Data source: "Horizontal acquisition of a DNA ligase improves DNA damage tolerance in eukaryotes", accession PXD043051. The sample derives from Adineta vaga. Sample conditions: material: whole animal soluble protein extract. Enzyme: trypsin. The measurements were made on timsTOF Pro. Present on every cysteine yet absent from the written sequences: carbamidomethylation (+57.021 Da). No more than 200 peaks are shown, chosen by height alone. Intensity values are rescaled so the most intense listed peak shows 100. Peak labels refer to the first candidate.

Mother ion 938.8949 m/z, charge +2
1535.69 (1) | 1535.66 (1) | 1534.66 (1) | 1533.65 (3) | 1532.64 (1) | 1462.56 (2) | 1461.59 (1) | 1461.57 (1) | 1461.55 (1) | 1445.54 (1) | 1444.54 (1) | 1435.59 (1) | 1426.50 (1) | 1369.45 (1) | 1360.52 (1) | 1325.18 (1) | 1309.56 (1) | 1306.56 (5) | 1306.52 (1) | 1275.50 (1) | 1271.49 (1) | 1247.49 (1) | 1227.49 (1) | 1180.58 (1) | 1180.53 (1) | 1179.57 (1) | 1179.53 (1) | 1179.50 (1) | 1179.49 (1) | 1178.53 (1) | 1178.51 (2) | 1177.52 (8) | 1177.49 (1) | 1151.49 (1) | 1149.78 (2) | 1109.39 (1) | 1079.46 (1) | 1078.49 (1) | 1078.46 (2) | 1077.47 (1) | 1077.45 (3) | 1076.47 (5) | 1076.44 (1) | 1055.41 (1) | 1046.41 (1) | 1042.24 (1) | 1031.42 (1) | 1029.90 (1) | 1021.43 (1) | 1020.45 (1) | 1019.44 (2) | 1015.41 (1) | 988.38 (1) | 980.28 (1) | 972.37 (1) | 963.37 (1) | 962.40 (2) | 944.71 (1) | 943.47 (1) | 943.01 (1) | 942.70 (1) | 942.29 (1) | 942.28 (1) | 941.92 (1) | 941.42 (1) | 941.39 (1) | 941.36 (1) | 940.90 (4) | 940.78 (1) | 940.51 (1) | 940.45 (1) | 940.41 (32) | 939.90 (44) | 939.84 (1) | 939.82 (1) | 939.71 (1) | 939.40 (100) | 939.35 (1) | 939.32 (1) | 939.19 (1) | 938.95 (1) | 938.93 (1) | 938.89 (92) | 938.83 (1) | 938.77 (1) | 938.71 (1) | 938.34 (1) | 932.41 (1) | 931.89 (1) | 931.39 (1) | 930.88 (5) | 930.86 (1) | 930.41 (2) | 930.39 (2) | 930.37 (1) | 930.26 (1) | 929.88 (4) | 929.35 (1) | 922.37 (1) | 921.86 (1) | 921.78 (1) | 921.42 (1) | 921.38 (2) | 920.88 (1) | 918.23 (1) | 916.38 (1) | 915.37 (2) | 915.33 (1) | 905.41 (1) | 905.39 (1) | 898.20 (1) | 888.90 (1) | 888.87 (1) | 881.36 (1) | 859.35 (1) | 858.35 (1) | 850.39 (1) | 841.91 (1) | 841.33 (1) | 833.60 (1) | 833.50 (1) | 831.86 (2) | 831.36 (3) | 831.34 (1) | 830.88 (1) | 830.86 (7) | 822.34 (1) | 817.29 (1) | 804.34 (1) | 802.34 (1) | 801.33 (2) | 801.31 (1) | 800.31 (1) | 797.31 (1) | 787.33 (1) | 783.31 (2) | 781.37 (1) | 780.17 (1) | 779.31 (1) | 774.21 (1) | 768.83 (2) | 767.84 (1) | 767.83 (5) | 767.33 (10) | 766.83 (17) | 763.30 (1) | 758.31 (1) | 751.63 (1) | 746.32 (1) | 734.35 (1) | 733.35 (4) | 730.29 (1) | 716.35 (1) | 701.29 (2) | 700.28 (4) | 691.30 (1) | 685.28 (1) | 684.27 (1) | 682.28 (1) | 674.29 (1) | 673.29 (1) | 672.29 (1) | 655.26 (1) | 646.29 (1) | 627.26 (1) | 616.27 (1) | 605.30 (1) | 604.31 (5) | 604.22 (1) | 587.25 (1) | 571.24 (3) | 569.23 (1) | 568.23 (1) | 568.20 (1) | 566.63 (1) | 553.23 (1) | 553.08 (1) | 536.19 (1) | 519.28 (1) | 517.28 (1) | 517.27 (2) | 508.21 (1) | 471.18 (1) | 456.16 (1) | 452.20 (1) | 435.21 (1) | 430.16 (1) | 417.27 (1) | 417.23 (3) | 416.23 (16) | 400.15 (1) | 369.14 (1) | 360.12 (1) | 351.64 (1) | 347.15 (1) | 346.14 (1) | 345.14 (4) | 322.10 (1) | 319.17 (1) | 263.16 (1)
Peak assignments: 319.17 = y3 +GSR, 416.23 = y4 +P, 517.27 = y5 +T, 604.31 = y6 +S, 733.35 = y7 +E, 905.39 = y9 +GD, 962.40 = y10 +G, 1019.44 = y11 +G, 1076.47 = y12 +G, 1177.52 = y13 +T, 1306.56 = y14 +E, 1435.59 = y15 +E, 1532.64 = y16 +P, 766.83 = y16²⁺, 830.86 = y17²⁺ +Q, 345.14 = b3 +TDQ, 571.24 = b5 +PE, 700.28 = b6 +E, 801.33 = b7 +T, 858.35 = b8 +G, 915.37 = b9 +G, 972.37 = b10 +G, 1360.52 = b14, 1461.57 = b15 +T, 831.34 = y8-NH3, 758.31 = y16-NH3²⁺, 822.34 = y17-NH3²⁺, 553.23 = b5-H2O, 682.28 = b6-H2O, 783.31 = b7-H2O, 841.33 = b8-NH3, 1444.54 = b15-NH3, 672.29 = a6, 929.88 = precursor-H2O²⁺, 930.37 = precursor-NH3²⁺, 938.89 = precursor²⁺, 346.14 = b3 M+1, 673.29 = a6 M+1, 701.29 = b6 M+1, 734.35 = y7 M+1, 767.33 = y16²⁺ M+1, 767.83 = y16²⁺ M+2, 831.36 = y17²⁺ M+1, 831.86 = y17²⁺ M+2, 859.35 = b8 M+1, 930.39 = precursor-H2O²⁺ M+1, 1020.45 = y11 M+1, 1077.47 = y12 M+1, 1178.51 = y13 M+1, 1179.50 = y13 M+2, 1445.54 = b15-NH3 M+1, 1462.56 = b15 M+1
Putative IDs:
* TDQPEETGGGGDESTPGSR (prob. 0.99)
Modifications: none | Mass error: +1.8 ppm | Bond coverage: 14 of 18 | Residues whose order the peaks leave open: T1-D2, G11-D12, G17-R19